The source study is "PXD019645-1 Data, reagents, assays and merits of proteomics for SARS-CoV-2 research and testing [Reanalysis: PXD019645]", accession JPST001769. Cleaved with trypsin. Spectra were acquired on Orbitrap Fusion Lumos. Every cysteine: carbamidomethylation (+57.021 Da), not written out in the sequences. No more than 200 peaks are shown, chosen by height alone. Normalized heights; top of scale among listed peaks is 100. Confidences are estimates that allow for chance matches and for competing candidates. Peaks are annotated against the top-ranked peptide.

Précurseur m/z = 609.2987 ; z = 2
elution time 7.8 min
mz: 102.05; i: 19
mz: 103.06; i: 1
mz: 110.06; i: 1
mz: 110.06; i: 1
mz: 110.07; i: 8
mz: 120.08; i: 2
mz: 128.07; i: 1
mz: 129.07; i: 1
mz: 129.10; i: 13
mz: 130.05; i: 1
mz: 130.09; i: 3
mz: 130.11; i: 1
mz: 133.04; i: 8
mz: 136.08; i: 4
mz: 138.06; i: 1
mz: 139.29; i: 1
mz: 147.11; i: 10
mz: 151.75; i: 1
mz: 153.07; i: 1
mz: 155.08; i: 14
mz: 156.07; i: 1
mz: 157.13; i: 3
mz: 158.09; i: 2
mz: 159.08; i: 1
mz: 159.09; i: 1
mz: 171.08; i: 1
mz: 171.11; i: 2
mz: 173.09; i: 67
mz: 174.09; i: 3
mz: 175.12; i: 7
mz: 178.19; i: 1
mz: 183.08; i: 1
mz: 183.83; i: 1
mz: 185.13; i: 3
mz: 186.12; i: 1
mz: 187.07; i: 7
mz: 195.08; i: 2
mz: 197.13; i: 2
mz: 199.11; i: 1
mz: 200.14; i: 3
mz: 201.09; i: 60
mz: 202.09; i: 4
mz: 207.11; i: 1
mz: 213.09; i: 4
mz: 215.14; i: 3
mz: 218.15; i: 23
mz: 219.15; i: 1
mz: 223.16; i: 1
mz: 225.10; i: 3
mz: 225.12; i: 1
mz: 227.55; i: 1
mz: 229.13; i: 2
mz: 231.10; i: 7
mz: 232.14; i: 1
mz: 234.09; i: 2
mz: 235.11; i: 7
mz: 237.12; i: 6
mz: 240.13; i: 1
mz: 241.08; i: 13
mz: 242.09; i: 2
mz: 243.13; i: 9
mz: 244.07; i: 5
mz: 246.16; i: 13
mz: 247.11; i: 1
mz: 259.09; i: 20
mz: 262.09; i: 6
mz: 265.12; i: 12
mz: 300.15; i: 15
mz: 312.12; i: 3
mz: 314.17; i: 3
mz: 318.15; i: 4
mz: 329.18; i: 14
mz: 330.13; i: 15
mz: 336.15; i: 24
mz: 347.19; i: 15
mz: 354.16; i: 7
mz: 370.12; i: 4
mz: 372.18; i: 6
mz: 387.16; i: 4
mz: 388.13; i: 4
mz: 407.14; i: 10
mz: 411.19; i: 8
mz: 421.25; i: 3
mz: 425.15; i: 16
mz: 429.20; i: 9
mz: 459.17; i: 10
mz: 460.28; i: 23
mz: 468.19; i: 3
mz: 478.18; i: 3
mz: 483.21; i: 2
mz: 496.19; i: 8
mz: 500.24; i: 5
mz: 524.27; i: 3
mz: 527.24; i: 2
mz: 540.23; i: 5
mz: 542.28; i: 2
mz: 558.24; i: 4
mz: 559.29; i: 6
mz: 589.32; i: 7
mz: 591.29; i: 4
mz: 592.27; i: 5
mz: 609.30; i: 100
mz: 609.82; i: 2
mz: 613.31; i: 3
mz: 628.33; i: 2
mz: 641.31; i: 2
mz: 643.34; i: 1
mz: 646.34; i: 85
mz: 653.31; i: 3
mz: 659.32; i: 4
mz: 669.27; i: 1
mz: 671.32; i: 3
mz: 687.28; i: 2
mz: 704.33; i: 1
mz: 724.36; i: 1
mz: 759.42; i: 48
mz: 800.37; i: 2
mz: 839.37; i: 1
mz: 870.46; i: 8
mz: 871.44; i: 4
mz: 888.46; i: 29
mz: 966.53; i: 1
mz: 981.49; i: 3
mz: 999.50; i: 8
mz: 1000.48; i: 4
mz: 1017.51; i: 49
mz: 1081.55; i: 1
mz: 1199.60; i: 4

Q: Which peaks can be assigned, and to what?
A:
* 102.05 = Imm-E
* 103.06 = Imm-E iso1
* 129.10 = y1-H2O
* 130.09 = y1-NH3
* 130.11 = y1-H2O iso1
* 147.11 = y1
* 159.08 = internal GE-CO
* 171.11 = internal LG
* 173.09 = a2
* 174.09 = a2 iso1
* 183.08 = b2-H2O
* 187.07 = internal GE
* 200.14 = y2-H2O
* 201.09 = b2
* 202.09 = b2 iso1
* 215.14 = internal EL-CO
* 218.15 = y2
* 219.15 = y2 iso1
* 225.12 = internal EL-H2O
* 231.10 = internal EE-CO
* 241.08 = internal EE-H2O
* 242.09 = internal EE-H2O iso1
* 243.13 = internal EL
* 259.09 = internal EE
* 300.15 = internal ELG
* 312.12 = b3-H2O
* 314.17 = internal LEA
* 329.18 = y3-H2O
* 330.13 = b3
* 347.19 = y3
* 354.16 = internal EEL-H2O
* 370.12 = internal EEE-H2O
* 372.18 = internal EEL
* 388.13 = internal EEE
* 429.20 = internal EELG
* 459.17 = b4
* 460.28 = y4
* 589.32 = y5
* 609.30 = precursor²⁺
* 628.33 = y6-H2O
* 646.34 = y6
* 759.42 = y7
* 870.46 = y8-H2O
* 871.44 = y8-NH3
* 888.46 = y8
* 999.50 = y9-H2O
* 1000.48 = y9-NH3
* 1017.51 = y9

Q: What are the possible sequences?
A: AEEELGELEAK
ID confidence: 99%
Alternatives: -

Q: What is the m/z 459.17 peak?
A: For m/z 459.17, the assignment is b4: the first 4 residues (AEEE), charge 1+.

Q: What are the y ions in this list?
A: y1, y2, y3, y4, y5, y6, y7, y8 and y9.

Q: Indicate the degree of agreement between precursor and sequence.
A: Compared with the calculated m/z (609.2984), the error amounts to +0.4 ppm.